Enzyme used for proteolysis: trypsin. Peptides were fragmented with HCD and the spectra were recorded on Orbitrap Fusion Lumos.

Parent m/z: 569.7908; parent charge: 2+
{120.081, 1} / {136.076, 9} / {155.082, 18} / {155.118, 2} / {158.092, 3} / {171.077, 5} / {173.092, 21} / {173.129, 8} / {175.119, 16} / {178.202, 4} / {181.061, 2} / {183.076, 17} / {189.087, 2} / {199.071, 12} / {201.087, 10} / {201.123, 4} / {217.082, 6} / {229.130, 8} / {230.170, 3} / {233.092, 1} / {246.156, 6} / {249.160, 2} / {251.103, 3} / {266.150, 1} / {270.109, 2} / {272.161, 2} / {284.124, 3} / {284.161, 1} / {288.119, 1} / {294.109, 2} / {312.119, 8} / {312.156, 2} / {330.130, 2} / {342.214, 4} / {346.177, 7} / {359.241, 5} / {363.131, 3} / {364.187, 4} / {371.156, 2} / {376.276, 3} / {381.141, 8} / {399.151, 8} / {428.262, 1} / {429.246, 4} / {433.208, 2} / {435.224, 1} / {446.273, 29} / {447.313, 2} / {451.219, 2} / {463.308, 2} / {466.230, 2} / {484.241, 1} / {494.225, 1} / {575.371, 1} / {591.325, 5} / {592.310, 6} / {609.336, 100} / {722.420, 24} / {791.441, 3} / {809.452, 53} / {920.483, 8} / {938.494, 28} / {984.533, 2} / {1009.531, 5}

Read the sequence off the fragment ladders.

The 2+ precursor ion, m/z 569.7908, has neutral mass 1137.567 Da.

Stepping through the y ions from the C-terminus, beginning from water plus a proton (19.018):
y1 175.119: +156.101 = R
y2 246.156: +71.037 = A
y3 359.241: +113.085 = L/I
y4 446.273: +87.032 = S
y5 609.336: +163.063 = Y
y6 722.420: +113.084 = L/I
y7 809.452: +87.032 = S
y8 938.494: +129.042 = E
y9 1009.531: +71.037 = A
The last y ion falls 129.04 short of MH+, which corresponds to E

b-ion series, N-terminus onward, starting at 1.007 (a proton):
b2 201.087: +200.080 = a gap that could be A + E
b3 330.130: +129.043 = E

The peptide matched here is EAESIYSLAR; its mass is calculated as 1137.567 Da. The steps do not tell L from I, so the letters chosen there are not shown by the ladders.

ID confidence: 0.99
Interpreted peaks: y5 = 609.336, y7 = 809.452, y4 = 446.273, y8 = 938.494, y6 = 722.420, a2 = 173.092, b2-H2O = 183.076, y1 = 175.119, ES-H2O internal = 199.071, b2 = 201.087, Imm-Y = 136.076, b4-H2O = 399.151, b3-H2O = 312.119, SI-CO internal = 173.129, y8-H2O = 920.483, y2-NH3 = 229.130, SIY-H2O internal = 346.177, ES internal = 217.082, y2 = 246.156, y5-NH3 = 592.310, y3 = 359.241, y9 = 1009.531, y5-H2O = 591.325, SI internal = 201.123, y3-NH3 = 342.214, SIY internal = 364.187, y4-NH3 = 429.246, y1-NH3 = 158.092, y7-H2O = 791.441, YS internal = 251.103, AES-H2O internal = 270.109, SLA internal = 272.161, b3 = 330.130, ES-CO internal = 189.087, SIYS internal = 451.219, YSLA internal = 435.224, AES internal = 288.119, YS-H2O internal = 233.092, y4-H2O = 428.262